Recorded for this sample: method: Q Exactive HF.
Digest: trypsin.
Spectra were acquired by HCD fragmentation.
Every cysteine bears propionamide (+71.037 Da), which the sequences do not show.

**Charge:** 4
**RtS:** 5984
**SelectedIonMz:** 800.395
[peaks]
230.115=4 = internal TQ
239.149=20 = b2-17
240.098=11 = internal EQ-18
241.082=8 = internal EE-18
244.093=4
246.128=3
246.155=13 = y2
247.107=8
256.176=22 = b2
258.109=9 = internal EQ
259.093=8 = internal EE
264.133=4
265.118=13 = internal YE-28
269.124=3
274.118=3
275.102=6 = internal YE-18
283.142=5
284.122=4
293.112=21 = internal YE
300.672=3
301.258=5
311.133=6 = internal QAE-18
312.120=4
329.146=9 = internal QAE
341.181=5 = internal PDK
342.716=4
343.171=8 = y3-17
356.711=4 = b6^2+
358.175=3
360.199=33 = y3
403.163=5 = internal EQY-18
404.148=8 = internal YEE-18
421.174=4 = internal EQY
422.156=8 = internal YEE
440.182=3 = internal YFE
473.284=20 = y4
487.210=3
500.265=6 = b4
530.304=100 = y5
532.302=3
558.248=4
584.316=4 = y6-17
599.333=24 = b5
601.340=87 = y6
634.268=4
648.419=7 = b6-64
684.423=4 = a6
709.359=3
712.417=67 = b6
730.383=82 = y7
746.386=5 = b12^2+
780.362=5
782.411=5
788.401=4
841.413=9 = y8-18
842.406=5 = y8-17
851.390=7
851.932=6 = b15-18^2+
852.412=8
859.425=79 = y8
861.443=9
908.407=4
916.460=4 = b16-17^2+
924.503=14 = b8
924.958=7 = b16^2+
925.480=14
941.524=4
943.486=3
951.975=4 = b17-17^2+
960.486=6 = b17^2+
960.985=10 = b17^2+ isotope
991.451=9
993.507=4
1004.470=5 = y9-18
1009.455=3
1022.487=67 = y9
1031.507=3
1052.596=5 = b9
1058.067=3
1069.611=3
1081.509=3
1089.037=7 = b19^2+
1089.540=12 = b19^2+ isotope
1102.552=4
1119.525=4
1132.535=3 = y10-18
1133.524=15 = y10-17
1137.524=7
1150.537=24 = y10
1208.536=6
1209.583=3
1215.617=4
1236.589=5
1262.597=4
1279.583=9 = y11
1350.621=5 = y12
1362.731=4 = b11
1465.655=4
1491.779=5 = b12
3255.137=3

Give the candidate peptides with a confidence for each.
* VRPM[+15.9949]VLPDKYFEAGTQAEQYEEAGLNAR (prob. 99%)

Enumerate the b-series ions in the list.
b2, b4, b5, b6, b8, b9, b11, b12, b16, b17 and b19.

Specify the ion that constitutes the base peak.
m/z 530.304 is y5: the last 5 residues (GLNAR), charge 1+.